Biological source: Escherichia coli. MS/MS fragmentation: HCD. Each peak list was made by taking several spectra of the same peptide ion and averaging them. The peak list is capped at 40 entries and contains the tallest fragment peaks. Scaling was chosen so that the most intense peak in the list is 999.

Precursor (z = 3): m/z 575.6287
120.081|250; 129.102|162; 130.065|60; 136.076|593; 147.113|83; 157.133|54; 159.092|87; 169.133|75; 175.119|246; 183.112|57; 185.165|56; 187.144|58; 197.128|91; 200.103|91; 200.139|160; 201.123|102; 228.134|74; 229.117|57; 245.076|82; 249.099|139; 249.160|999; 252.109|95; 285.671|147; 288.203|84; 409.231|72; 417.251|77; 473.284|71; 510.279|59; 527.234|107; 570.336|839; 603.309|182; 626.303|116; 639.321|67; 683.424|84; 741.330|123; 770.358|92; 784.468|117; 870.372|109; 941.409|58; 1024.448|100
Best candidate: NHGFAVDEATLPANLR
Match confidence: 99%
Modified residues: none; Theoretical neutral mass: 1723.8642 Da; Matched intensity: 46%; Protein match: Carbamoyl phosphate synthase small chain (carA, P0A6F1); Position in protein: 311-326; Residues whose order the peaks leave open: N1-H2, G3-A5, A13-N14
Ion assignments: 175.119 -> y1, 288.203 -> y2, 473.284 -> y4, 570.336 -> y5, 285.671 -> y5^2, 683.424 -> y6, 784.468 -> y7, 252.109 -> b2, 527.234 -> b5, 626.303 -> b6, 741.330 -> b7, 870.372 -> b8, 941.409 -> b9, 1024.448 -> b10-18, 200.139 -> internal NL-28, 228.134 -> internal NL, 245.076 -> internal DE, 120.081 -> immonium F